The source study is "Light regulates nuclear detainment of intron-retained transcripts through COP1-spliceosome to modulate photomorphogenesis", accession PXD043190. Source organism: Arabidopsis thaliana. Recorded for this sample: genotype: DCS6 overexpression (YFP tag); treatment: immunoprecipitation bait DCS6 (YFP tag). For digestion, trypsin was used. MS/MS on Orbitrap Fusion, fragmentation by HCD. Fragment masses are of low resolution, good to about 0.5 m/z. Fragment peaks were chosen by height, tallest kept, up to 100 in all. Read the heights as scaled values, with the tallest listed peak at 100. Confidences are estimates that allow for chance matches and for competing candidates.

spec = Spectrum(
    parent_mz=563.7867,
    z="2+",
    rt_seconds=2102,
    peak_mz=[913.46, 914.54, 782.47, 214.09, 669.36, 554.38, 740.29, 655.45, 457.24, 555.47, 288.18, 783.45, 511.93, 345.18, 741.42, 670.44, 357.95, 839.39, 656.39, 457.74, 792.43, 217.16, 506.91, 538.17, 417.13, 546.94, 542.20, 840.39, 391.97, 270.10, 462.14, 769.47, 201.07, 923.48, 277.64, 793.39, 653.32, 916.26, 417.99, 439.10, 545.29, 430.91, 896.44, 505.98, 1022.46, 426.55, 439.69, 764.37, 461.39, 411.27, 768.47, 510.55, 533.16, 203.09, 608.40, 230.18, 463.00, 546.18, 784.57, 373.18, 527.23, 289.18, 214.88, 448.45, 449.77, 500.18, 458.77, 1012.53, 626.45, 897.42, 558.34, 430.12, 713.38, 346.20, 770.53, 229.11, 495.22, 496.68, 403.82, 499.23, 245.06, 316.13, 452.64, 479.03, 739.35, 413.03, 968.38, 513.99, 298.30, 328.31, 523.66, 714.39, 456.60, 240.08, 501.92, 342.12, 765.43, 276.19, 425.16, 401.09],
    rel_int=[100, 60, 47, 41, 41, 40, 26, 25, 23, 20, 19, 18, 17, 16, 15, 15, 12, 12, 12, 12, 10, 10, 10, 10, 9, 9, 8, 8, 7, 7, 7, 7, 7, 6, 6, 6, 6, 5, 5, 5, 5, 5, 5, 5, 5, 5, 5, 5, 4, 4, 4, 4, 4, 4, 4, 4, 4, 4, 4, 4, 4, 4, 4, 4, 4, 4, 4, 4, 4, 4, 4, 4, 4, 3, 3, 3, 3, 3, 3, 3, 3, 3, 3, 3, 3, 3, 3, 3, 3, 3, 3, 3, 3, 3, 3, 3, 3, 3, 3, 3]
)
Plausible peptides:
1. NVMIDHELR [confident, 99%]
Modified residues: none
Monoisotopic mass: 1125.5601 Da
Mass error: -1.1 ppm
Matched intensity: 50%
Observed mass: 1125.559 Da
Specificity: one end was not made by the enzyme
Residues the ladder does not order: L8-R9
Ion assignments: b2 (214.09); y2 (288.18); b3 (345.18); y3 (417.13); y7(2+) (457.24); y8(2+) (506.91); y4 (554.38); y5 (669.36); y5 13C (670.44); y6 (782.47); y6 13C (783.45); b7 (839.39); b7 13C (840.39); y7-NH3 (896.44); y7 (913.46); y7 13C (914.54); y8 (1012.53)